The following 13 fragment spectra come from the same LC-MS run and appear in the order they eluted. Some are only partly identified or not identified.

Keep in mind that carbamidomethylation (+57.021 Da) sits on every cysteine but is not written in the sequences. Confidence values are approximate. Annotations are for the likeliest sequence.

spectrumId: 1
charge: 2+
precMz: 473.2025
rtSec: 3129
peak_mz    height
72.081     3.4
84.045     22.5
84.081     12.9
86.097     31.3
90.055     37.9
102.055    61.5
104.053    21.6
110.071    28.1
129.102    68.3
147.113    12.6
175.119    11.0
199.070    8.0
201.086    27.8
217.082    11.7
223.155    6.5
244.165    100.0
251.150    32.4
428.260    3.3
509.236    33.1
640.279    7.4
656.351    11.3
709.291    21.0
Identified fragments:
ion	m/z
y1 +A	90.055
b2 +HL	251.150
b4 +EE	509.236
b5 +M	640.279
y2-H2O	201.086
b6-H2O	709.291
a2	223.155
int SE-H2O	199.070
int SE	217.082
E-H2O immonium	84.045
L/I immonium	86.097
E immonium	102.055
M immonium	104.053
H immonium	110.071
Best candidate: HLEEMSEA (confidence 0.80)

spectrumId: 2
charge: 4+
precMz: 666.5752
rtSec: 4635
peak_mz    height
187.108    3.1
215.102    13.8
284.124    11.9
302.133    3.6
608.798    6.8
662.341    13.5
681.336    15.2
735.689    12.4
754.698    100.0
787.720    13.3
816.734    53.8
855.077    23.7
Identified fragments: none made
Best candidate: none found

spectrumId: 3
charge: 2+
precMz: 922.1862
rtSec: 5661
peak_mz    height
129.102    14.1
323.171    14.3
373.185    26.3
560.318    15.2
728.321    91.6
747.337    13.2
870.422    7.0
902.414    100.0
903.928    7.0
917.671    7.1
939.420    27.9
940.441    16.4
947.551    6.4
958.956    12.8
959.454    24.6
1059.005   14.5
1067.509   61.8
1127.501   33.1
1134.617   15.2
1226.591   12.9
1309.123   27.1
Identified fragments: none made
Best candidate: not identified

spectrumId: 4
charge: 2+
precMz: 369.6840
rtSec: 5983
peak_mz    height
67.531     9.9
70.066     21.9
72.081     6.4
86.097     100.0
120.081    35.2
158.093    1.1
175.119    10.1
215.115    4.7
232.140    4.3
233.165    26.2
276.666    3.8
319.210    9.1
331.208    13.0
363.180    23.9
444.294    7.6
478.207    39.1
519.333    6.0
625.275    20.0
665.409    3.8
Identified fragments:
ion	m/z
y1 +R	175.119
y2 +G	232.140
b3 +QPH	363.180
y1-NH3	158.093
y2-NH3	215.115
P immonium	70.066
Best candidate: QPHGSGR (confidence 0.55)

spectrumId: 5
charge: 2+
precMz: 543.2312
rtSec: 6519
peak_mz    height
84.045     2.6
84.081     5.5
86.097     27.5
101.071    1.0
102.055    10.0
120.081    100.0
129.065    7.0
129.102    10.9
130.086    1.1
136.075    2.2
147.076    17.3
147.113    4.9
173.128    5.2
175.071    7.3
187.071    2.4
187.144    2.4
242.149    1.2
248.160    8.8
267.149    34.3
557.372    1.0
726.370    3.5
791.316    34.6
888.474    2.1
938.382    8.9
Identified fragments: none made
Best candidate: unidentified

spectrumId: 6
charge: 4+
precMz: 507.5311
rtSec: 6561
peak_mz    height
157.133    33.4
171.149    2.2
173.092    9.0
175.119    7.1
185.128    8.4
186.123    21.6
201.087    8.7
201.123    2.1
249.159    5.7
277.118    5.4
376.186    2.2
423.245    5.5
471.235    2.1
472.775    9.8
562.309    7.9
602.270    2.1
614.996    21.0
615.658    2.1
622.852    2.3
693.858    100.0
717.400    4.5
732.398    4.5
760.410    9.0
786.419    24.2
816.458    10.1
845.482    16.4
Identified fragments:
ion	m/z
y1 +R	175.119
y6	717.400
y8^2 +AR	472.775
y12^2	693.858
y14^2 +GK	786.419
y15^3 +L	562.309
y17^3 +SA	614.996
b2 +AL	185.128
a2	157.133
int EA-CO	173.092
int GK	186.123
int EA	201.087
int LS	201.123
Best candidate: ALSALGKPSEEARPGFLQR (confidence 0.80); alternatively ALSALGKPGEETRPGFLQR (confidence 0.10)
Another sequence also explains some of the peaks.

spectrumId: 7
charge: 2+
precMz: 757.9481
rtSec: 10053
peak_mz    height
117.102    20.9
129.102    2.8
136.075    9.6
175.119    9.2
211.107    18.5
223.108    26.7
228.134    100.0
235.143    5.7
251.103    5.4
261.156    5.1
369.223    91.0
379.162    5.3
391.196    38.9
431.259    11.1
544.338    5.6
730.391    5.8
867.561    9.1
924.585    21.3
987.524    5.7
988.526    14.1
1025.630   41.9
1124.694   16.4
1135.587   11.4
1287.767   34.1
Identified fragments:
ion	m/z
y2 +NK	261.156
y4 +AV	431.259
y5 +I	544.338
y8 +PLI	867.561
y9 +G	924.585
y10 +T	1025.630
y11 +V	1124.694
y12 +Y	1287.767
b2 +VQ	228.134
b3 +Y	391.196
y1-H2O	129.102
b2-NH3	211.107
Y immonium	136.075
Best candidate: VQYVTGPLIIAVNK (confidence 0.95)
Matched intensity: 61%

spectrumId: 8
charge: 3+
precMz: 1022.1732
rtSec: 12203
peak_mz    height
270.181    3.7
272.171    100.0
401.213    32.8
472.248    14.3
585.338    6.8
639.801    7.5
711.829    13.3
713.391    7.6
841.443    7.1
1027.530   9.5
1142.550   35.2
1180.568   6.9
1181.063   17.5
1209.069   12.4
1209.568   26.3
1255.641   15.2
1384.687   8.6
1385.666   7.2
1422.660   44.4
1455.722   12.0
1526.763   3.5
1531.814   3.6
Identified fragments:
ion	m/z
y2 +PR	272.171
y3 +E	401.213
y4 +A	472.248
y5 +L	585.338
y6 +Q	713.391
y7 +Q	841.443
y8 +W	1027.530
y9 +D	1142.550
y10 +L	1255.641
y11 +E	1384.687
y12 +A	1455.722
y13 +A	1526.763
b12-H2O^2	639.801
Best candidate: QLQAQHTEASTTLQAAELDWQQLAEPR as its M+1 isotope (confidence 0.90)
Matched intensity: 66%

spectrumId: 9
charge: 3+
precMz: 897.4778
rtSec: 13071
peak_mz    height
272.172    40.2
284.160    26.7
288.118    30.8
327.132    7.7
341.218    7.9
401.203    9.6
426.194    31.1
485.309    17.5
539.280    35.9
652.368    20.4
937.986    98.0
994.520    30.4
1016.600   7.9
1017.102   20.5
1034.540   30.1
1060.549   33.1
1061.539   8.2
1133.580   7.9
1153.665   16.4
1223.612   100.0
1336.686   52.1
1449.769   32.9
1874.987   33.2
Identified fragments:
ion	m/z
y9	1060.549
y10 +Y	1223.612
y11 +I	1336.686
y12 +L	1449.769
y16	1874.987
y16^2	937.986
y17^2 +L	994.520
b3-H2O	284.160
int GET	288.118
int YY	327.132
int TIGE	401.203
int PDNVL	539.280
int PDNVLI	652.368
Best candidate: STIGETLLPDNVLIYYSGHNEIIK as its M+1 isotope (confidence 0.90)
Matched intensity: 73%

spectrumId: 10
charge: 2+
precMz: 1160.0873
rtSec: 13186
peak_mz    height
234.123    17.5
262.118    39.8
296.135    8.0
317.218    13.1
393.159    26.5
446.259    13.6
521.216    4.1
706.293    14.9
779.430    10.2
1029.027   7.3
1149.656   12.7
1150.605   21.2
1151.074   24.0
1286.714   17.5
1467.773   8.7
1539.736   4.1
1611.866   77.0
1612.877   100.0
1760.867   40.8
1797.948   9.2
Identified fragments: none made
Best candidate: unassigned
Several fragments fit a peptide of similar m/z: NFMQGQPDIHSALVAYVEAVK [z=2] - b2 262.118, y3 317.218, b3 393.159, y4 446.259, b4 521.216, b6 706.293, y7 779.430, y11 1149.656, y12 1286.714, y15 1611.866

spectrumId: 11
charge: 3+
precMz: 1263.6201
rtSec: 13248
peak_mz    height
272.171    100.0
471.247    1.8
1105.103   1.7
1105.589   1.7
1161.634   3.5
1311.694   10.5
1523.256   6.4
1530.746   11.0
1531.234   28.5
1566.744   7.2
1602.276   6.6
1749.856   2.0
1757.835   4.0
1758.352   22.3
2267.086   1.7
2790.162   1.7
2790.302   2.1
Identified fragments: none made
Best candidate: no peptide assigned

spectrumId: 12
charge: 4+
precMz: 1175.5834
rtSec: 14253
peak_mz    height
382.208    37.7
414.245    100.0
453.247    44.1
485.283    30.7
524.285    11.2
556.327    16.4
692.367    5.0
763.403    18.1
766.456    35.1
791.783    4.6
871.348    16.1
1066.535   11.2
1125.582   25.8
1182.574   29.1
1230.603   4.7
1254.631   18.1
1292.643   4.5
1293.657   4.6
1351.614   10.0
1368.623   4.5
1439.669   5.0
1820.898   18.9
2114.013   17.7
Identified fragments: none made
Best candidate: none found

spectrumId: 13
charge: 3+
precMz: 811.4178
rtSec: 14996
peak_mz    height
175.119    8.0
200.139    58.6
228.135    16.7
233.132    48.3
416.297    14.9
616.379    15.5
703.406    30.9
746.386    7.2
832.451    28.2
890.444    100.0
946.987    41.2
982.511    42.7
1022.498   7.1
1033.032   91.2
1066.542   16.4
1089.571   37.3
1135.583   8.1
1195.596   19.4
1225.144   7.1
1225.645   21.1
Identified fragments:
ion	m/z
y1 +R	175.119
y6	616.379
y7 +S	703.406
y8 +E	832.451
y10 +SF	1066.542
y11 +E	1195.596
b2 +NI	228.135
a2	200.139
Best candidate: NIWSPLELQGVESFESGSAILR (confidence 0.45); alternatively NIWSPLEIQGVESFESGSAILR (confidence 0.45)
The I/L forms fit the peaks equally well.

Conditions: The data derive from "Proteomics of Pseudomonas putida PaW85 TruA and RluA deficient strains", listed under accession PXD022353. The sample was prepared from Pseudomonas putida KT2440. The study asks how loss of the tRNA pseudouridine synthases TruA or RluA changes the proteome of Pseudomonas putida, in relation to an elevated mutation frequency. Wild-type, truA deletion and rluA deletion strains were grown in three independent cultures each to mid-log phase and compared by label-free whole-cell proteomics. The peptides result from digestion with trypsin. Which instrument? LTQ Orbitrap XL.